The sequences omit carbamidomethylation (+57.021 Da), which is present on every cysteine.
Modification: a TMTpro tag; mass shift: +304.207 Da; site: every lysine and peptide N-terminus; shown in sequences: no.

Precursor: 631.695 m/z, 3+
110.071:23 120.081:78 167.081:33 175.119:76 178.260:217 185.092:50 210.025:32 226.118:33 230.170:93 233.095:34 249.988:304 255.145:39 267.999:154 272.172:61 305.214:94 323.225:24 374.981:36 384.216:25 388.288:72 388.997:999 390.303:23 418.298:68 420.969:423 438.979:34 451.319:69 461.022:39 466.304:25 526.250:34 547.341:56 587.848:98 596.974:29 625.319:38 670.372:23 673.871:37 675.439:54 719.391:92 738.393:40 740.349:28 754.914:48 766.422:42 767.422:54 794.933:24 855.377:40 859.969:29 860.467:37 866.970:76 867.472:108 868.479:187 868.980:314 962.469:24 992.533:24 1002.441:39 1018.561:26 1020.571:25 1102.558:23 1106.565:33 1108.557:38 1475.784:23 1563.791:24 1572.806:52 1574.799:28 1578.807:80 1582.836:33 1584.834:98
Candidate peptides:
1. IEGDNENKLPR (0.90)
Mods: only the fixed ones
Share of listed intensity explained: 15%
Cleavages seen: 7 of 10
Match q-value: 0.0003
Protein match: RNA-binding protein FXR1 (Fxr1, Q61584)
Position in protein: 318-328
Protein's organism: Mus musculus
Observed mass: 1892.063 Da
Residues whose order the peaks leave open: G3-D4, N5-E6, N7-K8
Matched peaks: 175.119 [y1+], 255.145 [y2-NH3+], 272.172 [y2+], 305.214 [whole tag], 390.303 [a1+], 418.298 [b1+], 466.304 [y5++], 547.341 [b2+], 587.848 [y7++], 673.871 [y9++], 719.391 [b4+], 738.393 [y10++], 754.914 [b8++], 962.469 [b6+], 1475.784 [y10+]

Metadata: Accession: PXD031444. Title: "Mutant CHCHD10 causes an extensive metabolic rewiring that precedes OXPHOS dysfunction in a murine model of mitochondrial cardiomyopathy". The sample is from Mus musculus. Conditions of this sample: material: heart. The protein sample was treated with trypsin for digestion. The instrument was Orbitrap Fusion Lumos, and the fragmentation method was HCD.